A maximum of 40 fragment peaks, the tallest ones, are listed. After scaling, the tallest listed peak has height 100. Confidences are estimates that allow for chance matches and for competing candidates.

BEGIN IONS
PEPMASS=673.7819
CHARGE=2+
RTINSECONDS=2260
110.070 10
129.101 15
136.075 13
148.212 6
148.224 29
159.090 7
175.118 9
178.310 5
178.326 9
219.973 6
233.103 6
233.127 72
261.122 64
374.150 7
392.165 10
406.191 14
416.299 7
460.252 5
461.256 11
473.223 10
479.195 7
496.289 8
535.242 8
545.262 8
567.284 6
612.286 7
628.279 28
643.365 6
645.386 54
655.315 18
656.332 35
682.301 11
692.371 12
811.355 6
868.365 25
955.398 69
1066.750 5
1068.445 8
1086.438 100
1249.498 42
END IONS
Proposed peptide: PYMSGEFEGSDK
Chance of being right: 99%
Modified residues: none; Formula: C58H83N13O22S; Theoretical neutral mass: 1345.5496 Da; Error: -0.3 ppm; Explained intensity: 58%; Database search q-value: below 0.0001; Protein's organism: Rhodotorula toruloides; Measured neutral mass: 1345.549 Da
Interpreted peaks:
406.191,y4
682.301,y6
868.365,y8
955.398,y9
1086.438,y10
1249.498,y11
261.122,b2
392.165,b3
479.195,b4
129.101,y1-H2O
374.150,b3-H2O
233.127,a2
136.075,Imm-Y

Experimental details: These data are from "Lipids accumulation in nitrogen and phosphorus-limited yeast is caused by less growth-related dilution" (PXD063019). Organisms in this study: Yarrowia lipolytica and Rhodotorula toruloides. Recorded for this sample: strain: IFO0880; material: cells; method: label-free data-dependent acquisition, Orbitrap Fusion Lumos. Proteins were cut into peptides with trypsin. Method used for fragmentation: HCD.